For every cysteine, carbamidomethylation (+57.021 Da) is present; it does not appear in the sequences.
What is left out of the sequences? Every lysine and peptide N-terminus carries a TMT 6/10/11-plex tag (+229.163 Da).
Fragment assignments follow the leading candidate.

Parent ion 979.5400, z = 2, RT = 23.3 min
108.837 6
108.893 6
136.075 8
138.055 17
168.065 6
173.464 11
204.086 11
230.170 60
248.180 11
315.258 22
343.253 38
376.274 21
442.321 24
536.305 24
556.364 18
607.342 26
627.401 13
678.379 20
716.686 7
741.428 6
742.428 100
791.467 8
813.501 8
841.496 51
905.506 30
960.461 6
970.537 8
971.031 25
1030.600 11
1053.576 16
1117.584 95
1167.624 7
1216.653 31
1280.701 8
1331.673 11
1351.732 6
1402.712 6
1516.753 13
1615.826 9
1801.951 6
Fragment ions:
y1 +K	376.274
y2 +C	536.305
y3 +A	607.342
y4 +A	678.379
y5 +L	791.467
y6 +N	905.506
y8 +PD	1117.584
y9 +V	1216.653
y10 +D	1331.673
y11 +A	1402.712
y12 +N	1516.753
y13 +V	1615.826
b1 +I	343.253
b2 +V	442.321
b3 +N	556.364
b4 +A	627.401
b5 +D	742.428
b6 +V	841.496
b8 +PD	1053.576
b9 +N	1167.624
b10 +L	1280.701
b11 +A	1351.732
a1	315.258
a6	813.501
precursor-18^2+	970.537
precursor-17^2+	971.031
intact tag	230.170
Candidate sequences:
- IVNADVPDNLAACK (99%)
Chemical formula: C79[13C]8H146N20[15N]2O26S; Share of listed intensity explained: 86%; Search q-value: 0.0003; From protein: Putative heat shock protein (CTHT_0022720, G0S4G4); Protein positions: 240-253; Precursor neutral mass: 1957.065 Da

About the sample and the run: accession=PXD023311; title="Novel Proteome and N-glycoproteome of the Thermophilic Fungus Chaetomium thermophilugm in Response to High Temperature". In terms of species, the sample is from Thermochaetoides thermophila. Sample conditions: strain: CGMCC 3.17990; material: mycelium; medium: CCM medium; time: 3 days growth; temperature: 30, 50 and 55 °C mixed in one TMT set; fraction: 18. Enzymatic digestion was performed using trypsin. Fragmentation by HCD; spectra measured on Q Exactive Plus.